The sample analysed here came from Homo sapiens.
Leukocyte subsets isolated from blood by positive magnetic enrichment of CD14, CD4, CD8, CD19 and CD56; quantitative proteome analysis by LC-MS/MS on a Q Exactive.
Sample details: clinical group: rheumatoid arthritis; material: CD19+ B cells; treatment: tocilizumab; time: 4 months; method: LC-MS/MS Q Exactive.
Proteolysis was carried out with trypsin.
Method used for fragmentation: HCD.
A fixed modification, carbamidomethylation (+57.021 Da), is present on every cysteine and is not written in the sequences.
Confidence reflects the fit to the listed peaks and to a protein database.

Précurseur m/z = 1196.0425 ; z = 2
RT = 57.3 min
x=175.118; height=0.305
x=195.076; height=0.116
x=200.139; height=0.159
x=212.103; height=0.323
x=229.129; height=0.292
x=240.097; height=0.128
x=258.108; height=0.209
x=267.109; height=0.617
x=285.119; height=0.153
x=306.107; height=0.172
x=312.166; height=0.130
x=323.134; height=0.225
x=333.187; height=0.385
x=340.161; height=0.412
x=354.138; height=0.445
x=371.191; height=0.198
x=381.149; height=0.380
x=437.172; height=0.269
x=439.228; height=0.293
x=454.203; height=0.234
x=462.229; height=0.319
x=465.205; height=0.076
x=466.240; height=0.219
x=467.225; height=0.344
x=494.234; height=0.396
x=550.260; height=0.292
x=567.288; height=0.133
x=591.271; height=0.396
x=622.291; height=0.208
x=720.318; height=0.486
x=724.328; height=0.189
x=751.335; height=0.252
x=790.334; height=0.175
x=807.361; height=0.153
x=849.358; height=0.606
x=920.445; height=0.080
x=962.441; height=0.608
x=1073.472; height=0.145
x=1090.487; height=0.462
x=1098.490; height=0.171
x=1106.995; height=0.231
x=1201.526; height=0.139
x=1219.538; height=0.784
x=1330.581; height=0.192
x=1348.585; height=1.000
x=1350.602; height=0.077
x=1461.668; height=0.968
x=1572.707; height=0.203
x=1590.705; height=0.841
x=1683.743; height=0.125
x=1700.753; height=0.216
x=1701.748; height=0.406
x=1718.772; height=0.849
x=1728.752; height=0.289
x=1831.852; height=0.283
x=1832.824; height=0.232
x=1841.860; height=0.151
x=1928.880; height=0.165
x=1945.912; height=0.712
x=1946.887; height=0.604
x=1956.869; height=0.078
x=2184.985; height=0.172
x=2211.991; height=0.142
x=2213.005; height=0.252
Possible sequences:
1) [Acetyl]-M[Oxidation]QQNIQELEEQLEEEESAR	90%
Formula: C96H155N27O42S; Monoisotopic mass: 2390.0544 Da; Precursor error: +6.7 ppm; Bonds covered: 15 of 18; Protein match: Myosin-9 (MYH9, P35579); Protein positions: 941-959; Observed mass: 2390.070 Da; Order not shown by the fragments: M1-Q3, S17-A18
Fragment matches: 175.118 (y1+) | 333.187 (y3+) | 462.229 (y4+) | 591.271 (y5+) | 720.318 (y6+) | 849.358 (y7+) | 962.441 (y8+) | 1090.487 (y9+) | 1219.538 (y10+) | 1348.585 (y11+) | 1461.668 (y12+) | 1590.705 (y13+) | 1718.772 (y14+) | 1831.852 (y15+) | 1945.912 (y16+) | 229.129 (y2-NH3+) | 1073.472 (y9-NH3+) | 1201.526 (y10-H2O+) | 1330.581 (y11-H2O+) | 1572.707 (y13-H2O+) | 1700.753 (y14-H2O+) | 1701.748 (y14-NH3+) | 1928.880 (y16-NH3+) | 2184.985 (y18-NH3+) | 240.097 (int QE-H2O) | 258.108 (int QE) | 371.191 (int IQE)